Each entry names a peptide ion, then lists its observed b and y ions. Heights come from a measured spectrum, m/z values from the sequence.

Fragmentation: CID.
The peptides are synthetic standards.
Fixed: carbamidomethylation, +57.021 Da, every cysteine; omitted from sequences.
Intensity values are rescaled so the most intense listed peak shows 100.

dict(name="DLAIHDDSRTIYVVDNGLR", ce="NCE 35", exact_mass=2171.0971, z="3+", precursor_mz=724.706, peaks=[(229.118, 6, "b2"), (300.155, 12, "b3"), (345.224, 1, "y3"), (413.239, 4, "b4"), (434.196, 1, "b8^2"), (459.267, 22, "y4"), (468.251, 1, "y8^2"), (512.246, 3, "b9^2"), (550.298, 6, "b5"), (562.770, 7, "b10^2"), (574.294, 9, "y5"), (575.317, 3, "y10^2"), (619.312, 23, "b11^2"), (653.367, 3, "y11^2"), (665.325, 5, "b6"), (673.363, 12, "y6"), (696.883, 92, "y12^2"), (700.844, 18, "b12^2"), (750.378, 11, "b13^2"), (754.397, 6, "y13^2"), (772.431, 12, "y7"), (780.352, 25, "b7"), (799.912, 9, "b14^2"), (811.910, 27, "y14^2"), (857.426, 18, "b15^2"), (867.384, 1, "b8"), (880.440, 100, "y15^2"), (914.447, 1, "b16^2"), (935.495, 26, "y8"), (936.982, 24, "y16^2"), (942.958, 5, "b17^2"), (972.500, 19, "y17^2"), (999.500, 4, "b18^2"), (1048.579, 1, "y9"), (1124.533, 2, "b10"), (1149.626, 2, "y10"), (1237.617, 2, "b11")])

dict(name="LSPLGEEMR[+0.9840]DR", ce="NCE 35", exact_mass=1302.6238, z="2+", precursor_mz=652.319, peaks=[(290.146, 2, "y2"), (298.176, 3, "b3"), (411.260, 4, "b4"), (447.231, 3, "y3"), (468.282, 1, "b5"), (503.735, 2, "y8^2"), (552.261, 100, "y9^2"), (565.263, 1, "b10^2"), (578.271, 3, "y4"), (595.777, 4, "y10^2"), (597.324, 2, "b6"), (707.314, 3, "y5"), (726.367, 1, "b7"), (836.357, 2, "y6"), (857.407, 2, "b8"), (893.378, 21, "y7"), (1006.462, 12, "y8"), (1014.492, 1, "b9"), (1103.515, 4, "y9"), (1129.519, 1, "b10")])

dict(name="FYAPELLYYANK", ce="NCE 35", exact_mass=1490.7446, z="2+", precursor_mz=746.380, peaks=[(311.139, 28, "b2"), (332.193, 5, "y3"), (382.176, 31, "b3"), (495.256, 9, "y4"), (555.795, 14, "y9^2"), (591.314, 27, "y10^2"), (608.271, 3, "b5"), (658.320, 16, "y5"), (672.845, 2, "y11^2"), (721.356, 9, "b6"), (771.404, 15, "y6"), (834.440, 13, "b7"), (884.488, 5, "y7"), (997.503, 10, "b8"), (1013.530, 2, "y8"), (1110.583, 100, "y9"), (1160.566, 4, "b9"), (1181.620, 49, "y10"), (1231.603, 2, "b10"), (1344.683, 1, "y11"), (1345.646, 3, "b11")])

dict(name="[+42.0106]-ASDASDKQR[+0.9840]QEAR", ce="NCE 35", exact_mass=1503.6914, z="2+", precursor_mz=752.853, peaks=[(246.156, 31, "y2"), (316.114, 7, "b3"), (359.156, 3, "b7^2"), (375.199, 25, "y3"), (387.151, 22, "b4"), (423.185, 1, "b8^2"), (458.752, 16, "y7^2"), (474.183, 5, "b5"), (501.728, 4, "b9^2"), (503.257, 100, "y4"), (559.781, 10, "y9^2"), (565.757, 2, "b10^2"), (589.210, 1, "b6"), (595.300, 41, "y10^2"), (652.813, 2, "y11^2"), (660.342, 45, "y5"), (665.797, 5, "b12^2"), (696.329, 27, "y12^2"), (717.305, 31, "b7"), (788.401, 48, "y6"), (845.364, 20, "b8"), (916.496, 24, "y7"), (1002.449, 15, "b9"), (1031.523, 3, "y8"), (1118.555, 11, "y9"), (1130.507, 15, "b10"), (1189.592, 2, "y10"), (1259.550, 15, "b11"), (1330.587, 8, "b12")])

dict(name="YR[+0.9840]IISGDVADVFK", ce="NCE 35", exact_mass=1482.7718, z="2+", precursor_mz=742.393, peaks=[(294.181, 9, "y2"), (321.156, 25, "b2"), (393.250, 1, "y3"), (434.240, 57, "b3"), (469.235, 5, "y9^2"), (488.759, 1, "b9^2"), (508.277, 14, "y4"), (525.777, 18, "y10^2"), (546.272, 5, "b10^2"), (547.324, 18, "b4"), (579.314, 13, "y5"), (582.319, 10, "y11^2"), (595.806, 7, "b11^2"), (634.356, 4, "b5"), (669.340, 5, "b12^2"), (678.382, 13, "y6"), (691.377, 5, "b6"), (793.409, 3, "y7"), (806.404, 4, "b7"), (850.430, 49, "y8"), (905.473, 8, "b8"), (937.463, 91, "y9"), (976.510, 5, "b9"), (1050.547, 99, "y10"), (1091.537, 1, "b10"), (1163.631, 100, "y11"), (1190.605, 12, "b11"), (1337.674, 5, "b12")])

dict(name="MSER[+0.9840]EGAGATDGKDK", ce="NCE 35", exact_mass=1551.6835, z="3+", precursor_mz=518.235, peaks=[(219.080, 7, "b2"), (224.132, 2, "y4^2"), (262.140, 2, "y2"), (281.645, 2, "y5^2"), (332.169, 4, "y6^2"), (348.122, 3, "b3"), (367.688, 2, "y7^2"), (390.235, 1, "y3"), (396.198, 8, "y8^2"), (410.169, 2, "b8^2"), (431.717, 2, "y9^2"), (445.687, 5, "b9^2"), (447.256, 6, "y4"), (460.228, 18, "y10^2"), (496.211, 21, "b10^2"), (505.208, 8, "b4"), (524.749, 11, "y11^2"), (562.283, 6, "y5"), (582.235, 1, "b12^2"), (603.292, 13, "y12^2"), (634.250, 2, "b5"), (646.283, 9, "b13^2"), (663.331, 10, "y6"), (667.813, 39, "y13^2"), (691.272, 4, "b6"), (703.796, 12, "b14^2"), (711.329, 100, "y14^2"), (734.368, 2, "y7"), (762.309, 1, "b7"), (791.389, 5, "y8"), (819.330, 2, "b8")])

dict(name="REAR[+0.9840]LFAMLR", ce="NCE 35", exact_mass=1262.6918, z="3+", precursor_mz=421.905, peaks=[(175.119, 10, "y1"), (210.125, 4, "y3^2"), (245.644, 11, "y4^2"), (257.640, 19, "b4^2"), (286.151, 4, "b2"), (288.203, 15, "y2"), (314.182, 39, "b5^2"), (319.178, 63, "y5^2"), (357.188, 5, "b3"), (375.720, 17, "y6^2"), (387.716, 49, "b6^2"), (419.243, 2, "y3"), (488.755, 5, "b8^2"), (489.781, 1, "y8^2"), (490.281, 100, "y4"), (514.273, 32, "b4"), (545.297, 3, "b9^2"), (627.357, 42, "b5"), (637.349, 46, "y5"), (750.433, 6, "y6"), (774.426, 5, "b6")])

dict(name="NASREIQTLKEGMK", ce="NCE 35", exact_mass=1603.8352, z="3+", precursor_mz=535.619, peaks=[(186.087, 6, "b2"), (215.114, 2, "b4^2"), (278.153, 1, "y2"), (296.660, 1, "y5^2"), (335.175, 12, "y3"), (336.177, 4, "b6^2"), (353.202, 5, "y6^2"), (400.206, 5, "b7^2"), (403.726, 11, "y7^2"), (429.220, 3, "b4"), (450.730, 10, "b8^2"), (464.217, 11, "y4"), (467.755, 5, "y8^2"), (507.272, 4, "b9^2"), (524.297, 88, "y9^2"), (558.263, 17, "b5"), (592.312, 23, "y5"), (635.841, 13, "b11^2"), (664.352, 8, "b12^2"), (666.869, 3, "y11^2"), (671.347, 16, "b6"), (705.396, 14, "y6"), (710.385, 100, "y12^2"), (729.872, 14, "b13^2"), (745.903, 24, "y13^2"), (799.406, 12, "b7"), (806.444, 29, "y7"), (900.453, 10, "b8"), (934.503, 6, "y8"), (1013.537, 16, "b9")])